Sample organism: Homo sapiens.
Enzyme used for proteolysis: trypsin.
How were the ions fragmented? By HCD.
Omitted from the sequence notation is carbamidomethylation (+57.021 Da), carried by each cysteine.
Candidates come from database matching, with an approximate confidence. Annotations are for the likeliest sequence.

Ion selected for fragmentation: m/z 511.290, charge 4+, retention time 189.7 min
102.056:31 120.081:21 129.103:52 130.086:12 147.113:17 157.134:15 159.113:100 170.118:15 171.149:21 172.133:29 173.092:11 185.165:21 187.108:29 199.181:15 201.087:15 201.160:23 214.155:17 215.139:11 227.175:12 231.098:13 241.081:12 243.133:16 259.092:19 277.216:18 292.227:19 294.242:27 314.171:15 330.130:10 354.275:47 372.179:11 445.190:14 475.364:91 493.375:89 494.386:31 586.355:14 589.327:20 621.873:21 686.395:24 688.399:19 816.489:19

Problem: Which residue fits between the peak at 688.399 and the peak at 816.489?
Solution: Here the gap is 128.090, a match for lysine (K) with its residue mass of 128.095.

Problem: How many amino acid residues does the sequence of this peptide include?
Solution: Length: 18 residues.

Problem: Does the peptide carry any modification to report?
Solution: No modification to report.

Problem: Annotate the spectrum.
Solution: 147.113 y1 +K, 589.327 y5, 688.399 y6 +V, 816.489 y7 +K, 586.355 y10++ +ELL, 621.873 y11++ +A, 686.395 y12++ +E, 187.108 b2 +SV, 445.190 b4 +EE, 129.103 y1-H2O, 130.086 y1-NH3, 159.113 a2, 314.171 internal-LEA, 330.130 internal-EAE, 372.179 internal-EEL, 102.056 E immonium

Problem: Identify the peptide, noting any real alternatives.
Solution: SVEELLEAELLKVANKEK 99%

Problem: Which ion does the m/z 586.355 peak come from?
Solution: Ion: y10++. m/z: 586.355. Corresponds to the last 10 residues (ELLKVANKEK), charge 2+.

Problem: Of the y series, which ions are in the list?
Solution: y1, y5, y6, y7, y10, y11 and y12.

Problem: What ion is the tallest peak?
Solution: m/z: 159.113 | Ion: a2 | Description: the first 2 residues (SV), charge 1+, minus CO